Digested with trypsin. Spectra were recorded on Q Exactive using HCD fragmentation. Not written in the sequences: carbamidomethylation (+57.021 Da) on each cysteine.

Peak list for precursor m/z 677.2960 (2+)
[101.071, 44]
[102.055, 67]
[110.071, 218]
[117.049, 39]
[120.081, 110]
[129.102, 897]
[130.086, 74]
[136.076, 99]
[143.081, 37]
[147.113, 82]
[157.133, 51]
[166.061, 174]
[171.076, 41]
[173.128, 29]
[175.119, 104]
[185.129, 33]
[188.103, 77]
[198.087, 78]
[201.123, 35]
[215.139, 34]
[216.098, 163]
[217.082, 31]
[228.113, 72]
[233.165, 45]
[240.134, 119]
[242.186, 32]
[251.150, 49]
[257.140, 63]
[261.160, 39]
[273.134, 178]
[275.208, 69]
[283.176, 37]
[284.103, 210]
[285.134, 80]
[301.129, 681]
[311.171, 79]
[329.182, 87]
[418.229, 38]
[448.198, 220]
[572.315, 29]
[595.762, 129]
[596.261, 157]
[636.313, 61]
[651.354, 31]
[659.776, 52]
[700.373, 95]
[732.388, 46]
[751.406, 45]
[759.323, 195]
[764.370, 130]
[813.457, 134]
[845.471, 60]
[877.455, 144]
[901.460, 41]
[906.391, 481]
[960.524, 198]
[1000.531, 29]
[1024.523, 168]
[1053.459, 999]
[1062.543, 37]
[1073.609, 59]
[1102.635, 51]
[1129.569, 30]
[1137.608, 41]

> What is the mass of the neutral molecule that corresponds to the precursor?
Subtract 1.00728 from the m/z and multiply the result by 2: 1352.577 Da.

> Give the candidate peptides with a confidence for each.
YHFFYGCGFR
Chance of being right: 0.99

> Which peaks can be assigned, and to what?
- 1053.46: y8
- 301.13: b2
- 906.39: y7
- 448.20: b3
- 110.07: H immonium
- 759.32: y6
- 273.13: a2
- 596.26: y5
- 595.76: y9^2
- 120.08: F immonium
- 175.12: y1
- 136.08: Y immonium
- 285.13: HF internal
- 257.14: HF-CO internal

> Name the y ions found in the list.
y1, y5, y6, y7, y8 and y9.

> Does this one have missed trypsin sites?
None.